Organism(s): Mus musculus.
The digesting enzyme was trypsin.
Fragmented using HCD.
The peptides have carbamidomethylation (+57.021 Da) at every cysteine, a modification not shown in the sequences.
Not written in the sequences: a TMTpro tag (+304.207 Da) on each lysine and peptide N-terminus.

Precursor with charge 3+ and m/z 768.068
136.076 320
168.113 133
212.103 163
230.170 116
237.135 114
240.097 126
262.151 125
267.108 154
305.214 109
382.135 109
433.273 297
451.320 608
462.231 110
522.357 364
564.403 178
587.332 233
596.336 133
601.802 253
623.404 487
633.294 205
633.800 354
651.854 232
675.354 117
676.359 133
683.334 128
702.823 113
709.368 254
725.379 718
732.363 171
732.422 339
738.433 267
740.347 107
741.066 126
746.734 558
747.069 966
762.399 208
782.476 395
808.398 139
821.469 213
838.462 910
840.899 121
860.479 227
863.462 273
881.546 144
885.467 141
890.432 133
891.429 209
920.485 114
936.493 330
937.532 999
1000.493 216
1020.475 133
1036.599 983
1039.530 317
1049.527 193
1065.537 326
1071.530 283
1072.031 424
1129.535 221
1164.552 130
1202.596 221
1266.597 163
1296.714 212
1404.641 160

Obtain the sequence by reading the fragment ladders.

For the precursor at m/z 768.068 in charge state 3+, the neutral mass is 2301.182 Da.

Starting from water plus a proton (19.018), the y series reads from the C-terminus:
y1 451.320: +432.302 = K(+304.21)
y2 522.357: +71.037 = A
y3 623.404: +101.047 = T
y4 738.433: +115.029 = D
y5 885.467: +147.034 = M(+15.99)
y6 1000.493: +115.026 = D
y7 1129.535: +129.042 = E
y8 1266.597: +137.062 = H
Step from the last y ion to MH+: 1035.59 = an unread stretch

b ions read from the N-terminal end; the starting point is a proton (1.007):
b1 433.273: +432.266 = Q with the terminal +304.21
b2 596.336: +163.063 = Y
b3 725.379: +129.043 = E
b4 838.462: +113.083 = L/I
b5 937.532: +99.070 = V
b6 1036.599: +99.067 = V

Answer: the peptide is QYELVVHEDM[Oxidation]DTAK, with calculated mass 2301.181 Da. Note that the steps do not separate L from I.

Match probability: 99%
Ions assigned:
  937.532 b5
  1036.599 b6
  747.069 precursor-64(3+) M+1
  838.462 b4
  725.379 b3
  451.320 y1
  746.734 precursor-64(3+)
  623.404 y3
  522.357 y2
  633.800 y8(2+)
  936.493 y6-64
  1065.537 y7-64
  136.076 imm Y
  433.273 b1
  738.433 y4
  709.368 b9(2+)
  601.802 y8-64(2+)
  587.332 b7(2+)
  651.854 b8(2+)
  1202.596 y8-64
  1129.535 y7
  1000.493 y6
  821.469 y5-64
  762.399 precursor-17(3+)
  1266.597 y8
  267.108 int. HE
  885.467 y5
  596.336 b2
  683.334 y9(2+)
  237.135 int. VH
  382.135 int. HED
  305.214 whole tag